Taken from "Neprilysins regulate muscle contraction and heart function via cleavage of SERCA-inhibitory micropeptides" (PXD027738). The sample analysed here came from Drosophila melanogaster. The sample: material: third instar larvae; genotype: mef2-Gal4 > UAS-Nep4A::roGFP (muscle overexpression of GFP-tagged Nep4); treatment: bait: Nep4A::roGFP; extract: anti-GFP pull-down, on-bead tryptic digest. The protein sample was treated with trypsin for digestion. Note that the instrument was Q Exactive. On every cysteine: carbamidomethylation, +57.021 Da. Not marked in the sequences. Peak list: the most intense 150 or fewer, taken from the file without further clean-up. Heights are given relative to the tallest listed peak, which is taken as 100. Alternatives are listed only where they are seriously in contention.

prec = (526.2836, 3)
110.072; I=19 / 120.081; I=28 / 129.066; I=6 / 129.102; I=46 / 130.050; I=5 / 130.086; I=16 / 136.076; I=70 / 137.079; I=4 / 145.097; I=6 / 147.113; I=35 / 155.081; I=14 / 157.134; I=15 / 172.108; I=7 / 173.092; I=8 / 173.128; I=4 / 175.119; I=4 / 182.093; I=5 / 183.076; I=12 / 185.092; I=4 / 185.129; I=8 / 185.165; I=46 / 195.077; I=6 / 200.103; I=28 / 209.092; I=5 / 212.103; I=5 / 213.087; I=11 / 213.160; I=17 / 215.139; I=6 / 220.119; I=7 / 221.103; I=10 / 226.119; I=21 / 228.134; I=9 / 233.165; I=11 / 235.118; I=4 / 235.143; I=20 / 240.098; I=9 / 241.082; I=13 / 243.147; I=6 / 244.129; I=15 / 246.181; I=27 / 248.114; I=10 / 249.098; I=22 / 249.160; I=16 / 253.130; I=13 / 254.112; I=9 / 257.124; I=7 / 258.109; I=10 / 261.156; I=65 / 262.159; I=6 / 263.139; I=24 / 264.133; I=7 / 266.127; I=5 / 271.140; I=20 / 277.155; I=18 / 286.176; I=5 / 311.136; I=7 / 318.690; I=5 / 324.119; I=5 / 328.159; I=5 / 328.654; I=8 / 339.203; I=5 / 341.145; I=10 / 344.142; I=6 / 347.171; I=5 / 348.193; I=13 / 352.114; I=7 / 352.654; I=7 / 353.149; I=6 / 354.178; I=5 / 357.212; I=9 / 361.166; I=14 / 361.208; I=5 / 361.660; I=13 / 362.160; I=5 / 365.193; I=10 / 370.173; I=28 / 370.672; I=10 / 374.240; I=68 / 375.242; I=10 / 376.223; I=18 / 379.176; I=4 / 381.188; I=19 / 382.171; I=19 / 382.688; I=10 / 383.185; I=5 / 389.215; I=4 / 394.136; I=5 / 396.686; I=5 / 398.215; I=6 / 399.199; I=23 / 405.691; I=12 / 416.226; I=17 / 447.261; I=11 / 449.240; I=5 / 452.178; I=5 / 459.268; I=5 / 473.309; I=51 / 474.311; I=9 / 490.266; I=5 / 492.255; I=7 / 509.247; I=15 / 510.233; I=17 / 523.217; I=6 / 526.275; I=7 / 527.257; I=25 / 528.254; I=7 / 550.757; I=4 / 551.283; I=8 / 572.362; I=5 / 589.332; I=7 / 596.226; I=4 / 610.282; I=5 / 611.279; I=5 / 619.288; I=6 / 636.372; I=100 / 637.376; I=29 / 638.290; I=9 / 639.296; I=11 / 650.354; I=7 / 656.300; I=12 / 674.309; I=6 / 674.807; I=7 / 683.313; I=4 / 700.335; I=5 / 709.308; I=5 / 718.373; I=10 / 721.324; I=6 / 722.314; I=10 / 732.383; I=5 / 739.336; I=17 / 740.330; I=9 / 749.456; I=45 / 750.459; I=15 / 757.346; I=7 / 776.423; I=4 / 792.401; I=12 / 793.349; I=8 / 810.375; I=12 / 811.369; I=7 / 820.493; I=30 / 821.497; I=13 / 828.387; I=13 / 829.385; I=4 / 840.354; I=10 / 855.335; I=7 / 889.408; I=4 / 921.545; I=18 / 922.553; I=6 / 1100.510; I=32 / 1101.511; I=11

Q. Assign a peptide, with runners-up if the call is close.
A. QAAQQETAIYVLNK - 99%

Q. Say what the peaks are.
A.
* 636.372 = y5
* 136.076 = immonium Y
* 374.240 = y3
* 261.156 = y2
* 473.309 = y4
* 129.102 = y1-H2O
* 185.165 = internal VL-CO
* 749.456 = y6
* 147.113 = y1
* 820.493 = y7
* 637.376 = y5 isotope
* 200.103 = b2
* 263.139 = internal YV
* 399.199 = b4
* 271.140 = b3
* 235.143 = internal YV-CO
* 381.188 = b4-H2O
* 382.171 = b4-NH3
* 376.223 = internal IYV
* 921.545 = y8
* 277.155 = internal IY
* 510.233 = b5-NH3
* 213.160 = internal VL
* 739.336 = b7-H2O
* 249.160 = internal IY-CO
* 130.086 = y1-NH3
* 157.134 = internal AI-CO
* 509.247 = b5-H2O
* 750.459 = y6 isotope
* 244.129 = y2-NH3
* 155.081 = internal TA-H2O
* 348.193 = internal AIY
* 253.130 = b3-H2O
* 828.387 = b8
* 821.497 = y7 isotope
* 656.300 = b6
* 810.375 = b8-H2O
* 183.076 = b2-NH3
* 447.261 = internal AIYV
* 375.242 = y3 isotope
* 258.109 = internal QE
* 254.112 = b3-NH3
* 474.311 = y4 isotope
* 357.212 = y3-NH3
* 228.134 = internal LN
* 638.290 = b6-H2O
* 240.098 = internal QE-H2O
* 173.092 = internal TA
* 185.129 = internal AI
* 172.108 = a2
* 257.124 = internal QQ
* 757.346 = b7
* 145.097 = internal TA-CO
* 922.553 = y8 isotope
* 243.147 = a3
* 262.159 = y2 isotope
* 182.093 = b2-H2O
* 449.240 = internal TAIY
* 328.159 = internal AQQ
* 490.266 = internal YVLN
* 286.176 = internal TAI
* 318.690 = y5++
* 829.385 = b8 isotope
* 137.079 = immonium Y isotope

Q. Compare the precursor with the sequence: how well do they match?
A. +2.1 ppm, based on a calculated m/z of 526.2825.

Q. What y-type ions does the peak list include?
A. y1, y2, y3, y4, y5, y6, y7 and y8.